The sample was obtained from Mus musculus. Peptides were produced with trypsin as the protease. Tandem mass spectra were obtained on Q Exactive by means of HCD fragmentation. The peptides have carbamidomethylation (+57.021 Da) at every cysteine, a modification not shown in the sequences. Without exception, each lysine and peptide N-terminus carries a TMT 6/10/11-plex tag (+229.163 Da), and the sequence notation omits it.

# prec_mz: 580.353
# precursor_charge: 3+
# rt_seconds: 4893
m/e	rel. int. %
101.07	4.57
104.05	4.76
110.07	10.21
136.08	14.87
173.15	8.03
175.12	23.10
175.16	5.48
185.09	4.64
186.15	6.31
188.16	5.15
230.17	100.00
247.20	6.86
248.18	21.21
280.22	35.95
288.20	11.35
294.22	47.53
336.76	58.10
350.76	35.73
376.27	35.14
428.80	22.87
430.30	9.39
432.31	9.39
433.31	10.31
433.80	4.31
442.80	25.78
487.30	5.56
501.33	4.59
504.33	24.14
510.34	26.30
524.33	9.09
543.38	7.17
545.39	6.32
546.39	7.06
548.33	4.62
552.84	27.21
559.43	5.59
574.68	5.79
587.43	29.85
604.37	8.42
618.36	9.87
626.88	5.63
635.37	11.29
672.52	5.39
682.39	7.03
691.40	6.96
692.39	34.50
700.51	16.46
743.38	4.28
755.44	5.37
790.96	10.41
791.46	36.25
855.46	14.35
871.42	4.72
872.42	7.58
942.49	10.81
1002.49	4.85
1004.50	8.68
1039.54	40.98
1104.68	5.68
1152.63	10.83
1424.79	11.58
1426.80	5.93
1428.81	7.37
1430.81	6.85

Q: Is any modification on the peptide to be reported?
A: No reportable modification.

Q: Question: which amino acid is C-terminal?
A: It is lysine (K).

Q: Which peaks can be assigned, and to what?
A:
230.17 whole tag
294.22 b1++
1039.54 y7+
350.76 b2++
376.27 y1+
692.39 y4+
587.43 b1+
552.84 b6++
442.80 b4++
504.33 y2+
700.51 b2+
136.08 imm. Y
855.46 y5+
635.37 y3+
1152.63 y8+
942.49 y6+
618.36 b7++
524.33 b5++
682.39 b8++
574.68 prec-NH3+++
1104.68 b6+
559.43 a1+
487.30 y2-NH3+
672.52 a2+
104.05 imm. M
185.09 int. PS
101.07 imm. Q
433.80 b4-H2O++

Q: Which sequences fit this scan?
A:
1) KLPSYGMQK [99%]